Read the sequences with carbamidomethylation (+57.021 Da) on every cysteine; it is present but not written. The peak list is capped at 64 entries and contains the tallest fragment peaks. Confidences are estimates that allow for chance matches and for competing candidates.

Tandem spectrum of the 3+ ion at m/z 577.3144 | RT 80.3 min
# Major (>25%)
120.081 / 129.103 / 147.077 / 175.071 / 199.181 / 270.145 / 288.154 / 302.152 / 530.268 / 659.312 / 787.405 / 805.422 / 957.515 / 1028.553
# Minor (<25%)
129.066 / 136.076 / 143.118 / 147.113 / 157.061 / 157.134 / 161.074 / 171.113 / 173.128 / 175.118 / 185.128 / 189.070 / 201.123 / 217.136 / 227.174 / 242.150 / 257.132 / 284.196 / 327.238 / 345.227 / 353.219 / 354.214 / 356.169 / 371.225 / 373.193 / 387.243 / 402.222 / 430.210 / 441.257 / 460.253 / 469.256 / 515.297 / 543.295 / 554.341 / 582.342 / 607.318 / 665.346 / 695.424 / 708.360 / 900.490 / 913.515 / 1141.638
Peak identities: 175.118 is y1, 530.268 is y5, 659.312 is y6, 787.405 is y7, 900.490 is y8, 957.515 is y9, 1028.553 is y10, 1141.638 is y11, 665.346 is y13²⁺, 175.071 is b2, 288.154 is b3, 157.061 is b2-H2O, 270.145 is b3-H2O, 147.077 is a2, 129.066 is internal-AG, 143.118 is internal-LG-CO, 161.074 is internal-GM-CO, 171.113 is internal-LG, 173.128 is internal-SL-CO, 189.070 is internal-GM, 199.181 is internal-LL-CO, 201.123 is internal-SL, 227.174 is internal-LL, 242.150 is internal-LAG, 284.196 is internal-LLG, 302.152 is internal-LGM, 373.193 is internal-GMLA
Likeliest peptide: SSLLGMLAGIKEPNSGR
Estimated confidence: confident, 99%
Elemental formula: C73H128N22O24S
Calculated mass: 1728.9193 Da
Precursor error: +1.2 ppm
Matched intensity: 73%
Bonds covered: 11 of 16
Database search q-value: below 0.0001
Observed mass: 1728.921 Da
Residues the ladder does not order: G5-M6, P13-G16
Looks chimeric with: IAFHILQTPTFDVAR, 3+, precursor 576.99. Ions: 185.128 is b2, 345.227 is y3, 460.253 is y4, 469.256 is b4, 582.342 is b5, 607.318 is y5, 695.424 is b6, 805.422 is y7

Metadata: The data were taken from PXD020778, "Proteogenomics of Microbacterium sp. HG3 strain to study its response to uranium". The sample was obtained from Microbacterium sp. The sample: strain: HG3. The digesting enzyme was trypsin. Instrument | Q Exactive HF.